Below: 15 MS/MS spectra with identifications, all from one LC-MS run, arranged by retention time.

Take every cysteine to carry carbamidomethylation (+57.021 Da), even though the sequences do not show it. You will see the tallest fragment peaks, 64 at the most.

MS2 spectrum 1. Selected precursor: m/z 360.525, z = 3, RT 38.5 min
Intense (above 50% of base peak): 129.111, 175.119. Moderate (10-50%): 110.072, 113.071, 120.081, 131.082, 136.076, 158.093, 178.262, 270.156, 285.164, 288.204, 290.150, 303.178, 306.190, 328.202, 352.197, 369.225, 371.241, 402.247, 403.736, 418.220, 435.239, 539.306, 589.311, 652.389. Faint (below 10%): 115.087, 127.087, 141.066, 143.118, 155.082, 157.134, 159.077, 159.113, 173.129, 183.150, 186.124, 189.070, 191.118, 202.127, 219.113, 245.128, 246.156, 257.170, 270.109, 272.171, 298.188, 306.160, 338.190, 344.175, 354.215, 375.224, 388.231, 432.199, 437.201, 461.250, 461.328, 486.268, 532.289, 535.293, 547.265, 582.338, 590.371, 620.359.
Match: GTDGPLHVQR - 99%
Peak assignments:
* 175.119 = y1
* 539.306 = y4
* 402.247 = y3
* 270.156 = y4 2+
* 110.072 = Imm-H
* 131.082 = a2
* 652.389 = y5
* 158.093 = y1-NH3
* 303.178 = y2
* 403.736 = y7 2+
* 375.224 = y6 2+
* 159.077 = b2
* 141.066 = b2-H2O
* 270.109 = internal-DGP
* 461.250 = y8 2+

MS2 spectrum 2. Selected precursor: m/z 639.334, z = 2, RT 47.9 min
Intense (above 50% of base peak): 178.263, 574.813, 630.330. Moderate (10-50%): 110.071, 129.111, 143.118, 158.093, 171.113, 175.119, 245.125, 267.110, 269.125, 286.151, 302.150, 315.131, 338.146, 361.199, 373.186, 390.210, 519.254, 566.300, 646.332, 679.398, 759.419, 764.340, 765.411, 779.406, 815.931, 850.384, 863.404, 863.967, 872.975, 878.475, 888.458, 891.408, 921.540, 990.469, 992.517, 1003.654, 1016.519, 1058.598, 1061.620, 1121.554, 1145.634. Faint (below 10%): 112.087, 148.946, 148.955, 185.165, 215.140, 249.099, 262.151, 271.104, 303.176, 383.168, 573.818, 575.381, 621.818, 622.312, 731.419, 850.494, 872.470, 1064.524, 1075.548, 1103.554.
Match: ERNVFIEQSR - 99%
Peak assignments:
* 630.330 = precursor-H2O 2+
* 574.813 = y9 2+
* 779.406 = y6
* 175.119 = y1
* 992.517 = y8
* 888.458 = b7
* 269.125 = b2-NH3
* 390.210 = y3
* 759.419 = b6
* 373.186 = y3-NH3
* 519.254 = y4
* 1016.519 = b8
* 878.475 = y7
* 646.332 = b5
* 566.300 = y9-NH3 2+
* 245.125 = y2-NH3
* 158.093 = y1-NH3
* 286.151 = b2
* 383.168 = b3-NH3
* 731.419 = a6
* 112.087 = Imm-R-NH3
* 1103.554 = b9
* 262.151 = y2

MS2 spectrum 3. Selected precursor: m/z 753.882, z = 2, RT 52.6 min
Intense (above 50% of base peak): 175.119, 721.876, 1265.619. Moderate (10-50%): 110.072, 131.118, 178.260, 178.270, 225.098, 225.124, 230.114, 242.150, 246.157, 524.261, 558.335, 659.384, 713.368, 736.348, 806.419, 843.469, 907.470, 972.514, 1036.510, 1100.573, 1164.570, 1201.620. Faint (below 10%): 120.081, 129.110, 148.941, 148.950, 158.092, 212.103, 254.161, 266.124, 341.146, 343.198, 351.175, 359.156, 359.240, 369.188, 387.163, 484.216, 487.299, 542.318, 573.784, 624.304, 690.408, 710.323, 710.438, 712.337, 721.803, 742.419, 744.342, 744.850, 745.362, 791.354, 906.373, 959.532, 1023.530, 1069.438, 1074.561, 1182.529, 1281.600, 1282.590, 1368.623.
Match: LQTQETM[Oxidation]TAQIAR - 99%
Peak assignments:
* 175.119 = y1
* 1265.619 = y11
* 242.150 = b2
* 1201.620 = y11-CH4SO
* 1036.510 = y9
* 907.470 = y8
* 972.514 = y9-CH4SO
* 843.469 = y8-CH4SO
* 1100.573 = y10-CH4SO
* 659.384 = y6
* 1164.570 = y10
* 246.157 = y2
* 225.124 = b2-NH3
* 558.335 = y5
* 806.419 = y7
* 742.419 = y7-CH4SO
* 343.198 = b3
* 359.156 = internal-TQE
* 487.299 = y4
* 359.240 = y3
* 341.146 = internal-TQE-H2O
* 158.092 = y1-NH3
* 624.304 = y11-H2O 2+
* 573.784 = y10-H2O 2+

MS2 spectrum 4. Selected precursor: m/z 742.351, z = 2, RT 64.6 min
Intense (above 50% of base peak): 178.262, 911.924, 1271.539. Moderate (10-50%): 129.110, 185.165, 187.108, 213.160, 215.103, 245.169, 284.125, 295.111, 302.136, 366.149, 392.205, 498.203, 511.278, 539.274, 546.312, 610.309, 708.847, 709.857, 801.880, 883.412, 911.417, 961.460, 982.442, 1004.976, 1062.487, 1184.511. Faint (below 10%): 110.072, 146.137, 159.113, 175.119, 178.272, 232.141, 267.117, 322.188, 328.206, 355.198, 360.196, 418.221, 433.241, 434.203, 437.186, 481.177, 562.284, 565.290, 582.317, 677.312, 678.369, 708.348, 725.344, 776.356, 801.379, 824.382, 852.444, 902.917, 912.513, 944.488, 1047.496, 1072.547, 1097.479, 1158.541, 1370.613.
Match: IVSSDASFDEATNK - 99%
Peak assignments:
* 1271.539 = y12
* 185.165 = a2
* 911.417 = y8
* 213.160 = b2
* 284.125 = internal-EAT-H2O
* 1184.511 = y11
* 982.442 = y9
* 302.136 = internal-EAT
* 1097.479 = y10
* 824.382 = y7
* 677.312 = y6
* 433.241 = y4
* 562.284 = y5
* 1370.613 = y13

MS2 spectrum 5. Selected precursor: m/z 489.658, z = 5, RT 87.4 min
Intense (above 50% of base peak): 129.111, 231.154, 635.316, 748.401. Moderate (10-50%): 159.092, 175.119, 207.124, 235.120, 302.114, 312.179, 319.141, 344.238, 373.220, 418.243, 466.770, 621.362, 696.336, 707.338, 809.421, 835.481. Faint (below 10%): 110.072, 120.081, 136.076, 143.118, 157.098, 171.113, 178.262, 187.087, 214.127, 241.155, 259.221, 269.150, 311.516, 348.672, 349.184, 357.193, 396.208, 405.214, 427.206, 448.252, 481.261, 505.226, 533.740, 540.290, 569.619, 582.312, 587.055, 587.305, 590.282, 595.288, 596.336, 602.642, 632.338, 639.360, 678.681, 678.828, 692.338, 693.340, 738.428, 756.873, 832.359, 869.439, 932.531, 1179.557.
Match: VGPDRENYPHLPHPPVVLDHR - 90%
Peak assignments:
* 312.179 = y2
* 466.770 = y8 2+
* 175.119 = y1
* 835.481 = y7
* 621.362 = internal-PPVVLD
* 418.243 = y7 2+
* 639.360 = y5
* 540.290 = y4
* 756.873 = b13 2+
* 110.072 = Imm-H
* 311.516 = y8 3+
* 136.076 = Imm-Y
* 932.531 = y8
* 427.206 = y3
* 602.642 = b16 3+
* 569.619 = b15 3+
* 738.428 = y6
* 157.098 = b2
* 582.312 = internal-PHLPH
Looks chimeric with: GLLTM[Oxidation]VSSR/2 at m/z 490.27, with b2 171.113, y3 349.184, y4 448.252, y5 595.288, y6 696.336, y7 809.421

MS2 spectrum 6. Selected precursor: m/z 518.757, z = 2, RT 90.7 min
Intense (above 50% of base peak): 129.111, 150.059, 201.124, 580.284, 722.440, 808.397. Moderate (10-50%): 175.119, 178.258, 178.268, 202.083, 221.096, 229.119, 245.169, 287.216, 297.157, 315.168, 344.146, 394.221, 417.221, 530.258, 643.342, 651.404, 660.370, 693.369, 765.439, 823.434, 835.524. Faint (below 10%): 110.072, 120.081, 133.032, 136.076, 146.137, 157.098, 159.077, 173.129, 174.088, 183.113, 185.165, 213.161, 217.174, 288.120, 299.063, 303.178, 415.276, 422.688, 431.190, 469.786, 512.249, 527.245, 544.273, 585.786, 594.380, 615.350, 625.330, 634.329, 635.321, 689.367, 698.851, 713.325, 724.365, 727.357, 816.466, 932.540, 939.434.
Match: DLDIYNAGR - 99%
Peak assignments:
* 201.124 = a2
* 808.397 = y7
* 580.284 = y5
* 344.146 = b3
* 693.369 = y6
* 229.119 = b2
* 175.119 = y1
* 417.221 = y4
* 136.076 = Imm-Y
* 303.178 = y3

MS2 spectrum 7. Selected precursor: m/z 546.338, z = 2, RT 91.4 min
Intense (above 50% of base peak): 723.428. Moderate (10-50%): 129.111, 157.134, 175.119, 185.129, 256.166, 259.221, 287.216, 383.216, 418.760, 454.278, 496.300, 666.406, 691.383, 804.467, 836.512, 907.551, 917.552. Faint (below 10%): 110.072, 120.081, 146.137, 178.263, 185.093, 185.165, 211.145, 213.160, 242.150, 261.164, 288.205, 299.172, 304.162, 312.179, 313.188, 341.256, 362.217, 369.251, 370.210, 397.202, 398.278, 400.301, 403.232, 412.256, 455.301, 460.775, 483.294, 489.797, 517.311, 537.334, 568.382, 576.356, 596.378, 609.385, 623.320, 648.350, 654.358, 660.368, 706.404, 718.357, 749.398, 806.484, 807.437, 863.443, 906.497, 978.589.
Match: LAALGGLIAHR - 99%
Peak assignments:
* 723.428 = y7
* 256.166 = b3
* 185.129 = b2
* 907.551 = y9
* 836.512 = y8
* 666.406 = y6
* 157.134 = a2
* 496.300 = y4
* 454.278 = y9 2+
* 175.119 = y1
* 383.216 = y3
* 917.552 = b10
* 418.760 = y8 2+
* 489.797 = y10 2+
* 978.589 = y10
* 341.256 = a4
* 362.217 = y7 2+
* 609.385 = y5
* 312.179 = y2
* 313.188 = internal-AALG
* 483.294 = b6
* 596.378 = b7
* 242.150 = internal-ALG
* 706.404 = y7-NH3
* 369.251 = b4
* 537.334 = precursor-H2O 2+
* 455.301 = a6
* 568.382 = a7
* 110.072 = Imm-H
* 299.172 = internal-ALGG

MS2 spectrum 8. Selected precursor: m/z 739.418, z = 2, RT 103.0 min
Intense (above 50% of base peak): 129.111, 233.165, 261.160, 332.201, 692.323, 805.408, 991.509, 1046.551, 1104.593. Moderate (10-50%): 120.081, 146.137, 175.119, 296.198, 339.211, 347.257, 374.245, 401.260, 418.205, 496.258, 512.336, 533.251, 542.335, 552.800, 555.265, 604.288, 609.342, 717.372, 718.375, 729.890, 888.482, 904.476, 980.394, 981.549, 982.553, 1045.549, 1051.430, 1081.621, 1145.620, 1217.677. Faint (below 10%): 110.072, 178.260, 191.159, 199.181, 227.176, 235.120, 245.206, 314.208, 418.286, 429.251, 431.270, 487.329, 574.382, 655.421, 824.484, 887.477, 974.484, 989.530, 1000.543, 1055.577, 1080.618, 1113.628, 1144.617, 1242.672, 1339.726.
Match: FIILSVLHHNER - 99%
Peak assignments:
* 991.509 = y8
* 261.160 = b2
* 1104.593 = y9
* 692.323 = y5
* 233.165 = a2
* 805.408 = y6
* 1217.677 = y10
* 609.342 = y10 2+
* 555.265 = y4
* 374.245 = b3
* 904.476 = y7
* 552.800 = y9 2+
* 496.258 = y8 2+
* 175.119 = y1
* 296.198 = internal-ILS-H2O
* 418.205 = y3
* 120.081 = Imm-F
* 655.421 = b6-H2O
* 487.329 = b4
* 110.072 = Imm-H
* 974.484 = y8-NH3
* 227.176 = internal-II
* 314.208 = internal-ILS
* 199.181 = internal-II-CO

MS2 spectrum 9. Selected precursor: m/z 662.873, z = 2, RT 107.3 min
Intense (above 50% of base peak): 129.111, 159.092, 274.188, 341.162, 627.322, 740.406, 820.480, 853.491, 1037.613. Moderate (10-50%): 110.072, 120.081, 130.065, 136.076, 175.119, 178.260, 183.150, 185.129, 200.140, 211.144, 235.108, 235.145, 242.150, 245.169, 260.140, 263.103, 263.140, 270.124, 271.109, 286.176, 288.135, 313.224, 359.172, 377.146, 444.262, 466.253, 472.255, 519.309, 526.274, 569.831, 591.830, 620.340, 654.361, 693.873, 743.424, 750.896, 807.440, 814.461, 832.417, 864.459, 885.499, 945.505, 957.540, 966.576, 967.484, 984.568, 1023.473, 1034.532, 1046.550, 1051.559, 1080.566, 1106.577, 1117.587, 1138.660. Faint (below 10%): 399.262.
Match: WTALLITHDVR - 99%
Peak assignments:
* 274.188 = y2
* 853.491 = y7
* 740.406 = y6
* 1037.613 = y9
* 341.162 = b3-H2O
* 627.322 = y5
* 159.092 = Imm-W
* 175.119 = y1
* 966.576 = y8
* 1138.660 = y10
* 270.124 = b2-H2O
* 654.361 = precursor-NH3 2+
* 288.135 = b2
* 359.172 = b3
* 260.140 = a2
* 526.274 = y4
* 1051.559 = b9
* 519.309 = y9 2+
* 110.072 = Imm-H
* 472.255 = b4
* 444.262 = a4
* 286.176 = internal-TAL
* 569.831 = y10 2+
* 185.129 = internal-AL
* 399.262 = internal-TALL

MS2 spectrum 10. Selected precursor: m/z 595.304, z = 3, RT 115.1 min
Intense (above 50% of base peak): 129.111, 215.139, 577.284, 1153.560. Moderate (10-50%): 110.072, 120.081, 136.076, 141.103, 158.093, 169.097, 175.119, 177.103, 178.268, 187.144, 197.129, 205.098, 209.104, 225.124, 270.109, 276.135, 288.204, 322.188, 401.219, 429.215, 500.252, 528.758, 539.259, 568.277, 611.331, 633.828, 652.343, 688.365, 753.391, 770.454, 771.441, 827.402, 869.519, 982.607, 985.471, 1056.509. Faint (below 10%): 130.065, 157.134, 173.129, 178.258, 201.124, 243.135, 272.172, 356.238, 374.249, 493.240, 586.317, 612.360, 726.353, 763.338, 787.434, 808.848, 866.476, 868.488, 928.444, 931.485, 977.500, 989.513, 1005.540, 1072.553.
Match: EIGFALPAGTTDGHEIR - 99%
Peak assignments:
* 577.284 = y11 2+
* 215.139 = a2
* 1153.560 = y11
* 276.135 = internal-GFA
* 120.081 = Imm-F
* 985.471 = y9
* 175.119 = y1
* 429.215 = b4-H2O
* 611.331 = y5
* 1056.509 = y10
* 568.277 = y11-H2O 2+
* 633.828 = y12 2+
* 141.103 = internal-PA-CO
* 288.204 = y2
* 177.103 = internal-GF-CO
* 158.093 = y1-NH3
* 110.072 = Imm-H
* 169.097 = internal-PA
* 827.402 = y7
* 225.124 = b2-H2O
* 528.758 = y10 2+
* 205.098 = internal-GF
* 500.252 = b5-H2O
* 243.135 = b2
* 726.353 = y6
* 493.240 = y9 2+
* 928.444 = y8

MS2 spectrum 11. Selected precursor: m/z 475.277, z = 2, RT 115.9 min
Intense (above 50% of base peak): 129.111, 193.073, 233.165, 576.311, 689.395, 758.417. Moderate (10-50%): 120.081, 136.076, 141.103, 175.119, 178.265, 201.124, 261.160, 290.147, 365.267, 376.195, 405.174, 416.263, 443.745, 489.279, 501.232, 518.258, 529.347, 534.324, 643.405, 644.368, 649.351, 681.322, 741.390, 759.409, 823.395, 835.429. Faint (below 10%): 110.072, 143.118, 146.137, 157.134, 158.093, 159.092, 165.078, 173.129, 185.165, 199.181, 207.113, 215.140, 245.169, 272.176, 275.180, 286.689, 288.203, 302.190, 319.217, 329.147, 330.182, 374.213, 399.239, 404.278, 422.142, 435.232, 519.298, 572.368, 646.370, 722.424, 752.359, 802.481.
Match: FLISLGSGR - 99%
Peak assignments:
* 689.395 = y7
* 576.311 = y6
* 233.165 = a2
* 261.160 = b2
* 120.081 = Imm-F
* 175.119 = y1
* 376.195 = y4
* 489.279 = y5
* 802.481 = y8
* 158.093 = y1-NH3

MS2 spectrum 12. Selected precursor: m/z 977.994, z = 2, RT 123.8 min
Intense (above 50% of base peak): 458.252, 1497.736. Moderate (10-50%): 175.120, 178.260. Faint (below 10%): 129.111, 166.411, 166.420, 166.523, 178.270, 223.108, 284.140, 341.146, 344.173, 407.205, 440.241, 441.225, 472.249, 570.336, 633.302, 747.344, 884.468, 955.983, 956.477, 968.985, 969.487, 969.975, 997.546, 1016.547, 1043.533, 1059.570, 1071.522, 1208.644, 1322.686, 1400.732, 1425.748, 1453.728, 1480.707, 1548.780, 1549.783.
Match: SYRPENPNLPTLDPWR - 90%
Peak assignments:
* 458.252 = y3
* 1497.736 = b13
* 175.120 = y1
* 407.205 = b3
* 1549.783 = y13 isotope
* 1548.780 = y13
* 441.225 = y3-NH3
* 633.302 = b5
* 1208.644 = y10
* 969.487 = precursor-NH3 2+
* 1322.686 = y11
* 1071.522 = b9
* 747.344 = b6
* 884.468 = y7
* 1043.533 = a9
* 223.108 = a2
* 284.140 = internal-PW
* 968.985 = precursor-H2O 2+
* 1480.707 = b13-NH3
* 341.146 = internal-PEN
* 440.241 = y3-H2O
* 997.546 = y8
* 344.173 = y2-NH3

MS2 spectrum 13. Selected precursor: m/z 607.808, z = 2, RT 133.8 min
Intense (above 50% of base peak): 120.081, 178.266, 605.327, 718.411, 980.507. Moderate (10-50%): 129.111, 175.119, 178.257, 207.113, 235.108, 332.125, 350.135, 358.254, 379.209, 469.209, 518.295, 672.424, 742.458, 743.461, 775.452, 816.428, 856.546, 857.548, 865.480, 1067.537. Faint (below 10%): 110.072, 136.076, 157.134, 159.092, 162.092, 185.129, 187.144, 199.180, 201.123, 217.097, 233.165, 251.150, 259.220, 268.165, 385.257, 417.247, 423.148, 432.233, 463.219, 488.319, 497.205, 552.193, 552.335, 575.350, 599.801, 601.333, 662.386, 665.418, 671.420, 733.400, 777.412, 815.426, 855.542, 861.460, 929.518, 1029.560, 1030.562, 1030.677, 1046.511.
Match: FSDFISTLER - 99%
Peak assignments:
* 605.327 = y5
* 120.081 = Imm-F
* 718.411 = y6
* 980.507 = y8
* 350.135 = b3
* 207.113 = a2
* 1067.537 = y9
* 865.480 = y7
* 175.119 = y1
* 235.108 = b2
* 332.125 = b3-H2O
* 469.209 = a4
* 518.295 = y4
* 497.205 = b4
* 217.097 = b2-H2O
* 201.123 = internal-IS
* 417.247 = y3
* 463.219 = internal-SDFI

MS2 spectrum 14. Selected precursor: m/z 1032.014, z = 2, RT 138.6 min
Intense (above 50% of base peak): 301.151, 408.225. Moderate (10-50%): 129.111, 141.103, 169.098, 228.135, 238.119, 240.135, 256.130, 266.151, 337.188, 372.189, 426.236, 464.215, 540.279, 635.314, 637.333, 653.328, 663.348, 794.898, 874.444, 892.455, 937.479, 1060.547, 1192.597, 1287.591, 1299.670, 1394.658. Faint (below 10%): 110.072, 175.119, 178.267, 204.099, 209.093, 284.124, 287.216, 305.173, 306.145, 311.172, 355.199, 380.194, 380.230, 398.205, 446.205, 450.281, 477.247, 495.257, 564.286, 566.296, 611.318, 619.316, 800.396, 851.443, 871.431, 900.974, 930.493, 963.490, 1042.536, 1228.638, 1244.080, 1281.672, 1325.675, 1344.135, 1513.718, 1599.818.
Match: [Gln->pyro-Glu]-QPPASPPAAAPGTPGATAPAAPAN - 90%
Peak assignments:
* 301.151 = y3
* 408.225 = internal-PPAAA
* 540.279 = y6
* 337.188 = internal-PPAA
* 256.130 = internal-PAS
* 238.119 = internal-PAS-H2O
* 266.151 = internal-PPA
* 1192.597 = y14
* 240.135 = internal-PAA
* 372.189 = y4
* 937.479 = y11
* 464.215 = b5
* 446.205 = b5-H2O
* 495.257 = internal-PGATAP
* 1599.818 = y19
* 204.099 = y2
* 284.124 = y3-NH3
* 871.431 = b10
* 209.093 = b2
* 611.318 = y7
* 398.205 = internal-PGATA
* 306.145 = b3
* 311.172 = internal-PAAA
* 800.396 = b9

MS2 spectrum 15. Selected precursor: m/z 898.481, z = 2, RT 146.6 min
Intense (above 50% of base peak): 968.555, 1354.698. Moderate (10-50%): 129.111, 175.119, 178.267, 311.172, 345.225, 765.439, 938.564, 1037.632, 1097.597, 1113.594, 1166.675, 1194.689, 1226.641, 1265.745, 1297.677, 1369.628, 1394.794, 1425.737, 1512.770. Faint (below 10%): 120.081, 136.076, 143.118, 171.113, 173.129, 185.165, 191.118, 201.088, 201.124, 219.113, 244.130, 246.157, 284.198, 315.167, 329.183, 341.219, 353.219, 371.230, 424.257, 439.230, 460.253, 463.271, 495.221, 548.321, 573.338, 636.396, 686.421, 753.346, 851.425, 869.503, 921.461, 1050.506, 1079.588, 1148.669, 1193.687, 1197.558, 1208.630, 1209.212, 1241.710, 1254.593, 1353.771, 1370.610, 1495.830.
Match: GILSAGAEEPNALIDVAR - 99%
Peak assignments:
* 968.555 = y9
* 1354.698 = y13
* 1226.641 = y11
* 1097.597 = y10
* 1425.737 = y14
* 1297.677 = y12
* 1512.770 = y15
* 175.119 = y1
* 345.225 = y3
* 460.253 = y4
* 201.124 = internal-LS
* 171.113 = b2
* 143.118 = a2
* 573.338 = y5
* 246.157 = y2
* 284.198 = b3
* 1208.630 = y11-H2O
* 353.219 = b4-H2O
* 686.421 = y6
* 1079.588 = y10-H2O
* 329.183 = internal-LSAG
* 173.129 = internal-LS-CO
* 201.088 = internal-AE
* 371.230 = b4
* 424.257 = b5-H2O

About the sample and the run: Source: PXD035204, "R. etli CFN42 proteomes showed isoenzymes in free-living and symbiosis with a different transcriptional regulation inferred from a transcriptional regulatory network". Derived from Rhizobium etli CFN 42. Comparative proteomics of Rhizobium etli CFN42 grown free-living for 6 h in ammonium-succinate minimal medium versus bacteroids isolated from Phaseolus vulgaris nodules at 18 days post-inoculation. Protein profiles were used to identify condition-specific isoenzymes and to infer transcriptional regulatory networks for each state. Sample details: strain: CFN42; material: free-living cells; setting: free-living culture; time: 6 h growth; medium: minimal medium with ammonium chloride and succinate. Digestion of the proteins employed trypsin. The measurements used LTQ as the mass spectrometer and HCD for fragmentation.